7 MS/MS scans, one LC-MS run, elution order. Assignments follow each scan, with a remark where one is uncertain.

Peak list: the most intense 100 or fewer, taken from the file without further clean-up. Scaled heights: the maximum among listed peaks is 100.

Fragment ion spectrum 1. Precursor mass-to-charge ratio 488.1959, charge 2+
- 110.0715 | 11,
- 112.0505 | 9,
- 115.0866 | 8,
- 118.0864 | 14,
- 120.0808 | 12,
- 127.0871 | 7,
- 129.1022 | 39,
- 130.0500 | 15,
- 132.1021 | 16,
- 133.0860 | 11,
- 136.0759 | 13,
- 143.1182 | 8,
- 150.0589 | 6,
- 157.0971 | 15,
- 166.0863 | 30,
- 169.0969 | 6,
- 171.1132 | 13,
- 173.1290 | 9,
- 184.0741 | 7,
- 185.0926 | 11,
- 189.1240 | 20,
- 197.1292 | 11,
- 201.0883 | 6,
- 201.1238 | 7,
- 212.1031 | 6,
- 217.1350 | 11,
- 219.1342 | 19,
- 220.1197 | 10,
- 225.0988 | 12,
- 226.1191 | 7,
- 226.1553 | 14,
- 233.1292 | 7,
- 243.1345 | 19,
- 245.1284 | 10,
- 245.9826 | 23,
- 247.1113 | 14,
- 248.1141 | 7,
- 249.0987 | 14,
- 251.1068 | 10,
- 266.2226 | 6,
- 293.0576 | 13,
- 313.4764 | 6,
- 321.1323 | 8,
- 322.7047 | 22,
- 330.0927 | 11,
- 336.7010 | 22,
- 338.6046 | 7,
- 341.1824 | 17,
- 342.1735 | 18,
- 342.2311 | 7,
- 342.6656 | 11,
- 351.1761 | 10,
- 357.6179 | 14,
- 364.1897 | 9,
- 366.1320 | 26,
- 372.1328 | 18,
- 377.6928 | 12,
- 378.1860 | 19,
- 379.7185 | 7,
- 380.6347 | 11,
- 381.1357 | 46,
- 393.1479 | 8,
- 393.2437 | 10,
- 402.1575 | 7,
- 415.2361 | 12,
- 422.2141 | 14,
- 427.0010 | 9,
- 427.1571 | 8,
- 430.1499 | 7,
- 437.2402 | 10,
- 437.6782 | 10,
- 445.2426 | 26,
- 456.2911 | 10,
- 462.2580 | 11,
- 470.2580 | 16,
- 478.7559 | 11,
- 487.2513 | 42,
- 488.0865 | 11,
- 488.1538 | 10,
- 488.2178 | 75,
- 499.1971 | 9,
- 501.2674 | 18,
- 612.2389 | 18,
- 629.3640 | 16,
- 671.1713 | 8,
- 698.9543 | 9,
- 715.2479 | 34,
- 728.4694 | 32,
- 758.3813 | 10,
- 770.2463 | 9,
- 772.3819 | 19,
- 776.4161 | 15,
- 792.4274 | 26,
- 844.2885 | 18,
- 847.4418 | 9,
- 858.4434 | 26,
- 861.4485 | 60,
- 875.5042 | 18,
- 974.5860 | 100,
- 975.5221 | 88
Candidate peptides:
- SHDSANCEL | 90%
Organism: Homo sapiens | Observed mass: 974.377 Da
Identified fragments:
* 110.0715 = imm(H)
* 132.1021 = y1
* 225.0988 = b2
* 243.1345 = y2-H2O
* 427.1571 = b4
* 612.2389 = b6
* 715.2479 = b7
* 844.2885 = b8
Likely interfering peptide: SPYKPGQTV [z=2] - y1 118.0864, b2 185.0926, y2 219.1342, y5 501.2674, y6 629.3640, b7 758.3813, y7 792.4274

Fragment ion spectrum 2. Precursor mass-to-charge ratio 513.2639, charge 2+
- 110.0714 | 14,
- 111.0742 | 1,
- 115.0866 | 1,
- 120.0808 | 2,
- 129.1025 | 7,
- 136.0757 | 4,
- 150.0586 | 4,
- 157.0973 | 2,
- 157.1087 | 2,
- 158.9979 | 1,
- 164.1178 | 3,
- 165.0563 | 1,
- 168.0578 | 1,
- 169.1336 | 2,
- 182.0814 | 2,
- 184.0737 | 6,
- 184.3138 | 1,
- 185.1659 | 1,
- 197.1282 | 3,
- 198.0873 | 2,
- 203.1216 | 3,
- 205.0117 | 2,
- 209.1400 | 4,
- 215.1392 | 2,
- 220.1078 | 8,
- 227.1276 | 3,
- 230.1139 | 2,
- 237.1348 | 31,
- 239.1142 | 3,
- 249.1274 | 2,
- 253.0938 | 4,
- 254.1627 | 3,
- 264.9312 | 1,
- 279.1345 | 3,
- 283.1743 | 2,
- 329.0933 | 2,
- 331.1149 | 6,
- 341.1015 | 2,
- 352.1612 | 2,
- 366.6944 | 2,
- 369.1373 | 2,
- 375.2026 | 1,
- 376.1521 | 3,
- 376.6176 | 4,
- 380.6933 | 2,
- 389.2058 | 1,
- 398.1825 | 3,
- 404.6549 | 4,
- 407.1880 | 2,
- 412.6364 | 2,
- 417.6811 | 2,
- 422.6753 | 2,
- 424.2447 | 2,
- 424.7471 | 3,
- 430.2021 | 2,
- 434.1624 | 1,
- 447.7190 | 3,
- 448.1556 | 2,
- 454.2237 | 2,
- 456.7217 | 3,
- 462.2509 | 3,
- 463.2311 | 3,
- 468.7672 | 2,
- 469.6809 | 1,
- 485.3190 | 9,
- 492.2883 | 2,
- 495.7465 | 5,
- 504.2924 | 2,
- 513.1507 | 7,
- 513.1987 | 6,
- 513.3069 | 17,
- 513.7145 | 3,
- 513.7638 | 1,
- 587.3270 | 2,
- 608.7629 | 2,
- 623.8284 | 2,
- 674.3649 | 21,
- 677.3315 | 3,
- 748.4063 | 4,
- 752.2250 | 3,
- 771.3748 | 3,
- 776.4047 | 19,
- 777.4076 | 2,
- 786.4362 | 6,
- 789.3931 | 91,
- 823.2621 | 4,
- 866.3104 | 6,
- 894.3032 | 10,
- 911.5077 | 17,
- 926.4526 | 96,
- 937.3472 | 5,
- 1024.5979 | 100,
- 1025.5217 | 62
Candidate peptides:
- VHDSARPML | 65%
- VHDMGTPRL | 35%
Another sequence also explains some of the peaks.
Observed mass: 1024.513 Da
Identified fragments, assuming the first:
* 110.0714 = imm(H)
* 111.0742 = imm(H) 13C
* 209.1400 = a2
* 237.1348 = b2
* 352.1612 = b3
* 430.2021 = internal DSAR
* 447.7190 = b8²⁺
* 587.3270 = y5
* 674.3649 = y6
* 771.3748 = y7-H2O
* 789.3931 = y7
* 926.4526 = y8
* 1025.5217 = prec

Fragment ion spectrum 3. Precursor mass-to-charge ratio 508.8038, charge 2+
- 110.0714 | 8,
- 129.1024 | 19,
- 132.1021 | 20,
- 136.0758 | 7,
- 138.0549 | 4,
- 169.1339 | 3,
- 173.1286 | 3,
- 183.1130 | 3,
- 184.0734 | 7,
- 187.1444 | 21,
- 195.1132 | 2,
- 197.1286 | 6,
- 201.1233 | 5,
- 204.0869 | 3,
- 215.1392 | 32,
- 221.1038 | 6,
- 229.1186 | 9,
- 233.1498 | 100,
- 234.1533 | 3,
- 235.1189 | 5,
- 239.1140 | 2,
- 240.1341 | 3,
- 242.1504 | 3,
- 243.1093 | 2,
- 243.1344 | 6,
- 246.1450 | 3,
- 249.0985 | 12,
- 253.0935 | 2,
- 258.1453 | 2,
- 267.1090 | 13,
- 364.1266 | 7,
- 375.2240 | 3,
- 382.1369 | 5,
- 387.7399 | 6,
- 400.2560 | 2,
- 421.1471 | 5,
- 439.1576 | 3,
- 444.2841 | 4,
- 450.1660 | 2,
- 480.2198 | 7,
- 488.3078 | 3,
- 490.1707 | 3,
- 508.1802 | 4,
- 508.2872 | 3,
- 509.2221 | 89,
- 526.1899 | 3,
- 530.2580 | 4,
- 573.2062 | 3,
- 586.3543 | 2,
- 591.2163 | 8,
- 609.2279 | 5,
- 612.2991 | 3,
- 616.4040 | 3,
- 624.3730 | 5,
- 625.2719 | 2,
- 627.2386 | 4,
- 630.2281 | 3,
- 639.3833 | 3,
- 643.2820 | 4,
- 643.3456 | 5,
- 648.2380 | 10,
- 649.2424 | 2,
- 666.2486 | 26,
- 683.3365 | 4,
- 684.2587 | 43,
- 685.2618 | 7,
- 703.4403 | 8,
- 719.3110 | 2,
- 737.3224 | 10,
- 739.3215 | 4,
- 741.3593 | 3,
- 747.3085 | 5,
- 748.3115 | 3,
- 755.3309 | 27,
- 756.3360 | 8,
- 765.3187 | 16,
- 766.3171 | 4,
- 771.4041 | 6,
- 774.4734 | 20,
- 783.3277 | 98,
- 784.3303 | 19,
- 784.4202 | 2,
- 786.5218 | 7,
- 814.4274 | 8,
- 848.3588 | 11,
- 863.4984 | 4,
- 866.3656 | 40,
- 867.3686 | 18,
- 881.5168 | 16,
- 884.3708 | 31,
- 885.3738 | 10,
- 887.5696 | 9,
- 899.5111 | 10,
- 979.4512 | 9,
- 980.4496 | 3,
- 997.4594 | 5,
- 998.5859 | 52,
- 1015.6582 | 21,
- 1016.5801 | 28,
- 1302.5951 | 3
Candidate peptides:
- ELASKIKEV | 90%
Organism: Homo sapiens | Observed mass: 1015.593 Da
Identified fragments:
* 215.1392 = a2
* 229.1186 = y2-H2O
* 243.1344 = b2
* 375.2240 = y3
* 387.7399 = y7²⁺
* 444.2841 = y8²⁺
* 488.3078 = y4
* 616.4040 = y5
* 624.3730 = b6-H2O
* 703.4403 = y6
* 774.4734 = y7
* 881.5168 = b8-H2O
* 899.5111 = b8
Likely interfering peptide: EHDGSTGVTI [z=2] - y1 132.1021, y2 233.1498, b2 267.1090, b3 382.1369, b4 439.1576, b5 526.1899, b6 627.2386, b7 684.2587, b8 783.3277, b9 884.3708

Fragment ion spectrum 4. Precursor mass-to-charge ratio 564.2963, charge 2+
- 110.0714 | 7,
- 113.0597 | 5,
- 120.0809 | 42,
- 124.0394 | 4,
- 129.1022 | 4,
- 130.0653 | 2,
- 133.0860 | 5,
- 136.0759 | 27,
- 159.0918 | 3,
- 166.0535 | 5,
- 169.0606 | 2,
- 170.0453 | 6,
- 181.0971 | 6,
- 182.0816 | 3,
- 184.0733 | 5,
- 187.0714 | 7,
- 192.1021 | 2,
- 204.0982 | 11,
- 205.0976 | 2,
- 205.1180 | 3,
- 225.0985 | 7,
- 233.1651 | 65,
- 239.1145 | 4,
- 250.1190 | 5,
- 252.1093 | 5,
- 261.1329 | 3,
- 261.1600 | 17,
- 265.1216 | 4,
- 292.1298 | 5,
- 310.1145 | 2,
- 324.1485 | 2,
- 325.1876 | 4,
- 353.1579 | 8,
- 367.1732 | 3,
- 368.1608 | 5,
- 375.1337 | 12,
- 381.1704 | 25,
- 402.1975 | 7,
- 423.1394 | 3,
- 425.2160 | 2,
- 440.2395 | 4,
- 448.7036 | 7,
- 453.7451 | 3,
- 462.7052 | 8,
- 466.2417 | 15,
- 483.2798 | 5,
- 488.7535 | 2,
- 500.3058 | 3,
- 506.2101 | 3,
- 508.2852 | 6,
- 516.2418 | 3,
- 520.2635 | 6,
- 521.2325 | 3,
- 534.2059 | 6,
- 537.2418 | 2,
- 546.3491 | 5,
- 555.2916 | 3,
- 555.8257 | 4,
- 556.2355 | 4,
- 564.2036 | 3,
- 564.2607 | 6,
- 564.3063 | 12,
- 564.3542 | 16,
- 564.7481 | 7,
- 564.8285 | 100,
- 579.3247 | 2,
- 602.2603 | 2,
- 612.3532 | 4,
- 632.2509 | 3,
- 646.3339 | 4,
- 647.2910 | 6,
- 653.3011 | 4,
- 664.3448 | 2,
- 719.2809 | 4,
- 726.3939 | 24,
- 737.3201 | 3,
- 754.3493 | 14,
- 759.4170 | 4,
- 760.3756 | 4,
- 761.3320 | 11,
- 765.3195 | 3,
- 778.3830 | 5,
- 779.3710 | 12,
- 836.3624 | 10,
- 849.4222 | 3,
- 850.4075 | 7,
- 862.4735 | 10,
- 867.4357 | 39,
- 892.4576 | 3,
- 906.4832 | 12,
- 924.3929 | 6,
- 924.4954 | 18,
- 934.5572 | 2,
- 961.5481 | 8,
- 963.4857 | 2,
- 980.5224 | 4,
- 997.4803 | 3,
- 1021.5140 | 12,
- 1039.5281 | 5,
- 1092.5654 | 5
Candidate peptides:
- FLITHNPTNA | 99%
Observed mass: 1126.578 Da
Identified fragments:
* 110.0714 = imm(H)
* 120.0809 = imm(F)
* 187.0714 = y2-NH3
* 204.0982 = y2
* 233.1651 = a2
* 239.1145 = internal TH
* 252.1093 = internal HN
* 261.1600 = b2
* 353.1579 = internal THN
* 402.1975 = y4
* 425.2160 = y8-H2O²⁺
* 453.7451 = b8-H2O²⁺
* 466.2417 = internal ITHN
* 516.2418 = y5
* 555.2916 = prec-H2O²⁺
* 612.3532 = b5
* 653.3011 = y6
* 726.3939 = b6
* 737.3201 = y7-NH3
* 754.3493 = y7
* 849.4222 = y8-H2O
* 850.4075 = y8-NH3
* 867.4357 = y8
* 906.4832 = b8-H2O
* 924.4954 = b8
* 963.4857 = y9-NH3
* 980.5224 = y9
* 1021.5140 = b9-NH3
Likely interfering peptide: SHDGHINYW [z=2] - y1 205.0976, b2 225.0985, y2 368.1608, b5 534.2059, b6 647.2910, b7 761.3320, b8 924.3929

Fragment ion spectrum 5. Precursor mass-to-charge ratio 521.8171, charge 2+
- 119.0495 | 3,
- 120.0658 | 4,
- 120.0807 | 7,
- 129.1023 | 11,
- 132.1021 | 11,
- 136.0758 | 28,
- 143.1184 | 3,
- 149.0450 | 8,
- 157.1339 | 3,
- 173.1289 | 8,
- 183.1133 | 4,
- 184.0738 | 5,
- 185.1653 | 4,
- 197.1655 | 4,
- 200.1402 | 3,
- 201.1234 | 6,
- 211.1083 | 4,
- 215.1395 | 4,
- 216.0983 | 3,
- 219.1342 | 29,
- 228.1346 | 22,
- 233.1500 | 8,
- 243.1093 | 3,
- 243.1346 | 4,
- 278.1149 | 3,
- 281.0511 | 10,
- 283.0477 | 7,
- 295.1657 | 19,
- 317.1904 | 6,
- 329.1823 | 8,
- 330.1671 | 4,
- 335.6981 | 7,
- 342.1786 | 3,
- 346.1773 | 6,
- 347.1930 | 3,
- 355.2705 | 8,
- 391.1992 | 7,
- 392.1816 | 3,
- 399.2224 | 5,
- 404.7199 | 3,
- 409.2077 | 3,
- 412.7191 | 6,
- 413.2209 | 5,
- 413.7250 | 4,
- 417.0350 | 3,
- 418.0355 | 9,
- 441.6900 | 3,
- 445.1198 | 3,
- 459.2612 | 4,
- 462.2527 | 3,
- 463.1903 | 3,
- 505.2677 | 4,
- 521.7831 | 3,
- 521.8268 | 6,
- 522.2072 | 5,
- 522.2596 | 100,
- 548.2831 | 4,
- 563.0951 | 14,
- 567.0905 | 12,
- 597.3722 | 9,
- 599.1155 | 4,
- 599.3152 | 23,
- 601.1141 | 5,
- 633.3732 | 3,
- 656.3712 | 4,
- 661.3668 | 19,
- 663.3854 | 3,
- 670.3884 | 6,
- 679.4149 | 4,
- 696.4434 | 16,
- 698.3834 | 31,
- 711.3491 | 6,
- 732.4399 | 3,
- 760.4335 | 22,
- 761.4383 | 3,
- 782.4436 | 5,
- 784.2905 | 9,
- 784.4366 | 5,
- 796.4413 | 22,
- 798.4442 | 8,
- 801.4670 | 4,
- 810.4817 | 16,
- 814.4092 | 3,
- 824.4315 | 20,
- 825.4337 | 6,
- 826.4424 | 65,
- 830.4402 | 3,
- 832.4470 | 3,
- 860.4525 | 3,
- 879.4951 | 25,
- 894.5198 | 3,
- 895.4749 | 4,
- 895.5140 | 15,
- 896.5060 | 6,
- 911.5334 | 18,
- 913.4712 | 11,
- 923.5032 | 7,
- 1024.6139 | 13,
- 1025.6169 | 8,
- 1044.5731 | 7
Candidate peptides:
- KLINQVNTI | 90%
Organism: Homo sapiens | Observed mass: 1041.620 Da
Identified fragments:
* 132.1021 = y1
* 215.1395 = y2-H2O
* 233.1500 = y2
* 329.1823 = y3-H2O
* 330.1671 = y3-NH3
* 347.1930 = y3
* 355.2705 = b3
* 597.3722 = b5
* 679.4149 = b6-NH3
* 696.4434 = b6
* 810.4817 = b7
* 911.5334 = b8

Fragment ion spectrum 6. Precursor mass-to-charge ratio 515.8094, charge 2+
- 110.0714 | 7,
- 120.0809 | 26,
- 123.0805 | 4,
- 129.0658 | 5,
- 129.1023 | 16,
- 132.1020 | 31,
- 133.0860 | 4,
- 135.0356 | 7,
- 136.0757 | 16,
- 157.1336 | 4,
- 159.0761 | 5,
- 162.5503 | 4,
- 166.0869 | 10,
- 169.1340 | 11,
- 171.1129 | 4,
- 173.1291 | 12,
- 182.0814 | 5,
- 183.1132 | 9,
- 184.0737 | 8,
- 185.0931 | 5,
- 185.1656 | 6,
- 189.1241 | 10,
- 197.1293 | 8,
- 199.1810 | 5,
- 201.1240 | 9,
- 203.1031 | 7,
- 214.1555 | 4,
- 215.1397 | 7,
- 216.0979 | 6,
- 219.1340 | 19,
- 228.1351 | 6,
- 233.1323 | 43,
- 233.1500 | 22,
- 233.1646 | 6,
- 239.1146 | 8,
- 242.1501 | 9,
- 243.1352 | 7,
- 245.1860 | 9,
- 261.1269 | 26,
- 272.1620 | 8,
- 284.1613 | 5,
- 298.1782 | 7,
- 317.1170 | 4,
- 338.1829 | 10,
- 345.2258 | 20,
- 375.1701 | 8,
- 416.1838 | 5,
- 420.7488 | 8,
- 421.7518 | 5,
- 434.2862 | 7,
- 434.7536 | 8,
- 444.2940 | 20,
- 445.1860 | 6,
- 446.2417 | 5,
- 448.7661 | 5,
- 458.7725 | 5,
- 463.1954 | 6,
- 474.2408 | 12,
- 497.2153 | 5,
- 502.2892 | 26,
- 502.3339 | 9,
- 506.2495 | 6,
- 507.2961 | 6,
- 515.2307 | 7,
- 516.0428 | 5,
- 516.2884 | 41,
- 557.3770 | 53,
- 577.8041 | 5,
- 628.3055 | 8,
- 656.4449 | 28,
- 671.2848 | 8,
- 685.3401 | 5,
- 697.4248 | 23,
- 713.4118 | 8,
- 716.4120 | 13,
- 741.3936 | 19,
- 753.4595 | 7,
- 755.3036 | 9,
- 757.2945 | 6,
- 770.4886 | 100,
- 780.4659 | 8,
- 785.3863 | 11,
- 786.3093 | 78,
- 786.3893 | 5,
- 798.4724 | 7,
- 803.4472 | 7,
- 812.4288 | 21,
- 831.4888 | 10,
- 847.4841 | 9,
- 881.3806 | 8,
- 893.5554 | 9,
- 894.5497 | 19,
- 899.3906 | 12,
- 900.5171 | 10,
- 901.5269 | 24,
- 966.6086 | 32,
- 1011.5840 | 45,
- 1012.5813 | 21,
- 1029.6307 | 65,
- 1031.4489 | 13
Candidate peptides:
- M(ox)LNVLVRAV | 99%
Organism: Homo sapiens | Observed mass: 1029.604 Da
Identified fragments:
* 171.1129 = y2-H2O
* 189.1241 = y2
* 197.1293 = b2-CH4SO
* 233.1323 = a2
* 261.1269 = b2
* 345.2258 = y3
* 375.1701 = b3
* 444.2940 = y4
* 446.2417 = a4
* 474.2408 = b4
* 507.2961 = prec-NH3²⁺
* 557.3770 = y5
* 656.4449 = y6
* 753.4595 = y7-NH3
* 770.4886 = y7
Likely interfering peptide: THVDSMDLI [z=2] - y1 132.1020, b2 239.1146, y2 245.1860, b3 338.1829, b6 671.2848, b7 786.3093, b8 899.3906

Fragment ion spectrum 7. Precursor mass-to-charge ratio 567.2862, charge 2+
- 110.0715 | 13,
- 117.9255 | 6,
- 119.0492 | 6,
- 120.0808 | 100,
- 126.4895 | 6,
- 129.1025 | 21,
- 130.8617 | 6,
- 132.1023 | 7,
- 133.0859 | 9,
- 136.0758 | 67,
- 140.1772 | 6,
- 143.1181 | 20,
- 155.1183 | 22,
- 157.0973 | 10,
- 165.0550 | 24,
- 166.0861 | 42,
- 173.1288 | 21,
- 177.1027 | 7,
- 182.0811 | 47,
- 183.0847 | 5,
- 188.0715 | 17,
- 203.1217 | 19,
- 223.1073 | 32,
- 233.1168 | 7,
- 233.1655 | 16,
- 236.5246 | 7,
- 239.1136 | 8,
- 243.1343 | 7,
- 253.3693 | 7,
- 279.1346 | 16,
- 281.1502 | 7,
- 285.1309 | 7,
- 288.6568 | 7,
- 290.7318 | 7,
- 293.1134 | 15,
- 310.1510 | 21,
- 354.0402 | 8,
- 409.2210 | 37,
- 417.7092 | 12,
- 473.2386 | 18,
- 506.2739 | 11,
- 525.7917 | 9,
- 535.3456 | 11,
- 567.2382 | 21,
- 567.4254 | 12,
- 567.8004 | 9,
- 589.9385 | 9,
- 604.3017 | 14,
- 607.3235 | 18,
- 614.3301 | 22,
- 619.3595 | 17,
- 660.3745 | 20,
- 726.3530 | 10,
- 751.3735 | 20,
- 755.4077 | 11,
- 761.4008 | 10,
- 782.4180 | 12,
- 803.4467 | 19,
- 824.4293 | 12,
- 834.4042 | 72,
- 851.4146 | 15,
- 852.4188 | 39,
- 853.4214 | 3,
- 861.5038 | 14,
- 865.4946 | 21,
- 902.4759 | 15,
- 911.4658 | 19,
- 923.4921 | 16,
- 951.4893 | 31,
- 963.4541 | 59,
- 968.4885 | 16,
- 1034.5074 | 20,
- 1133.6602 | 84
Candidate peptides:
- THAVPIYEGF | 99%
Observed mass: 1132.558 Da
Identified fragments:
* 110.0715 = imm(H)
* 120.0808 = imm(F)
* 136.0758 = imm(Y)
* 166.0861 = y1
* 223.1073 = y2
* 239.1136 = b2
* 310.1510 = b3
* 409.2210 = b4
* 506.2739 = b5
* 619.3595 = b6
* 782.4180 = b7
* 824.4293 = y7
* 911.4658 = b8
* 968.4885 = b9

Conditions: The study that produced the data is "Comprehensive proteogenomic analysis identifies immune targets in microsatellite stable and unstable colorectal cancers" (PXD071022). Species: Homo sapiens. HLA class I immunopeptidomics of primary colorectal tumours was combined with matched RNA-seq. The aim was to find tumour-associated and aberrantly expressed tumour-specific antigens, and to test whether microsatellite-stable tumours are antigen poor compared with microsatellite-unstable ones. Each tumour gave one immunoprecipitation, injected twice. Frozen tumour tissue was homogenised and lysed in CHAPS. MHC I complexes were immunoprecipitated with W6/32, eluted with acid and peptides desalted on C18 stage tips. Runs used a nanoLC Aurora 25 cm C18 column with a 106 min gradient on an Orbitrap Ascend in DDA mode. Experimental condition: material: primary tumor tissue (colon); clinical group: colorectal adenocarcinoma; extract: HLA class I peptides (W6/32 immunoprecipitation). No protease step here; the peptides were measured undigested. Data were collected on Orbitrap Ascend.